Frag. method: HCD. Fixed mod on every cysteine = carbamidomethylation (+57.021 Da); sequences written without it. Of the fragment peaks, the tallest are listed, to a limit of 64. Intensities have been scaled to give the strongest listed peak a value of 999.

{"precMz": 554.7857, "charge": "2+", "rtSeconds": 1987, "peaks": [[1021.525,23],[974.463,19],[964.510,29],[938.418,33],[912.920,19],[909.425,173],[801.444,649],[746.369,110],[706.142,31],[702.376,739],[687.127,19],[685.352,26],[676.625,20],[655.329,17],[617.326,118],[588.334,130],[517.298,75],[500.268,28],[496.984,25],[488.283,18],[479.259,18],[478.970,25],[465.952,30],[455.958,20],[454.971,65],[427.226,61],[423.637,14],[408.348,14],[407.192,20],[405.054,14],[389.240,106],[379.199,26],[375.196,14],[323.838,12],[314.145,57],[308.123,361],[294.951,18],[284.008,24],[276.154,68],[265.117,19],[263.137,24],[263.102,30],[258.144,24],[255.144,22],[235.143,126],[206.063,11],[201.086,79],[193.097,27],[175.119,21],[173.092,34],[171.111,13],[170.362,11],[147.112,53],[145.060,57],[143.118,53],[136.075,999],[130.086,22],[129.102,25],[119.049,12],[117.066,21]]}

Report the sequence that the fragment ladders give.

The neutral mass of the precursor (m/z 554.7857, 2+) is 1107.557 Da.

For the y series, read from the C-terminus and start from water plus a proton (19.018):
y1 147.112: +128.094 = K
y2 276.154: +129.042 = E
y3 389.240: +113.086 = L/I
y4 517.298: +128.058 = Q
y5 588.334: +71.036 = A
y6 702.376: +114.042 = N
y7 801.444: +99.068 = V
y8 964.510: +163.066 = Y
y9 1021.525: +57.015 = G
Taking the last y ion from MH+ leaves 87.04 = S

From a start of one proton (1.007), the b ions read from the N-terminal end:
b2 145.060: +144.053 = a gap, perhaps G + S
b3 308.123: +163.063 = Y
b4 407.192: +99.069 = V

For the matched peptide, SGYVNAQLEK, the calculated mass is 1107.556 Da. The masses do not tell L from I, so that choice is not read from the ladders.

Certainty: 99%
Identified fragments: a2 = 117.07, y1-18 = 129.10, y1-17 = 130.09, immonium Y = 136.08, b2 = 145.06, y1 = 147.11, internal YV-28 = 235.14, y2-18 = 258.14, internal YV = 263.14, y2 = 276.15, b3 = 308.12, internal NAQ = 314.15, a4 = 379.20, y3 = 389.24, b4 = 407.19, internal NAQL = 427.23, y4-17 = 500.27, y4 = 517.30, y5 = 588.33, y6-17 = 685.35, y6 = 702.38, y7 = 801.44, y8 = 964.51, y9 = 1021.53